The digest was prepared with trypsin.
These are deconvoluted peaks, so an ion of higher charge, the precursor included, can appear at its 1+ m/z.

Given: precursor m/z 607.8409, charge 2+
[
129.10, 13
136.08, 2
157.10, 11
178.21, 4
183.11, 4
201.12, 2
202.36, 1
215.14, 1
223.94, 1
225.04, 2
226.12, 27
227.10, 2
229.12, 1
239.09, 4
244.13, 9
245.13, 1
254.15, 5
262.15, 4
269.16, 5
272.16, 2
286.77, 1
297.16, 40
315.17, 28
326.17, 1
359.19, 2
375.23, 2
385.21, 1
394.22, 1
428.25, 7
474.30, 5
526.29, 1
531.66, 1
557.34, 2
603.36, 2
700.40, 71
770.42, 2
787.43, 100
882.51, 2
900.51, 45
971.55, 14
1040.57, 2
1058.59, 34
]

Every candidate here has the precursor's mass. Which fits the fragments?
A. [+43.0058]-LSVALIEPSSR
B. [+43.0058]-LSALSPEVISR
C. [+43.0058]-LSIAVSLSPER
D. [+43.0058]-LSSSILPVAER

Choice B, [+43.0058]-LSALSPEVISR.

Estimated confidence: probable, 90%
Annotation: {"262.15": "y2", "375.23": "y3", "474.30": "y4", "700.40": "y6", "787.43": "y7", "394.22": "y7^2", "900.51": "y8", "971.55": "y9", "1058.59": "y10", "157.10": "b1", "244.13": "b2", "315.17": "b3", "428.25": "b4", "1040.57": "b10", "245.13": "y2-NH3", "385.21": "y7-H2O^2", "882.51": "y8-H2O", "226.12": "b2-H2O", "297.16": "b3-H2O", "129.10": "a1", "183.11": "internal LS-H2O", "201.12": "internal LS", "227.10": "internal PE", "254.15": "internal SAL-H2O", "272.16": "internal SAL", "326.17": "internal PEV", "359.19": "internal SALS", "526.29": "internal PEVIS"}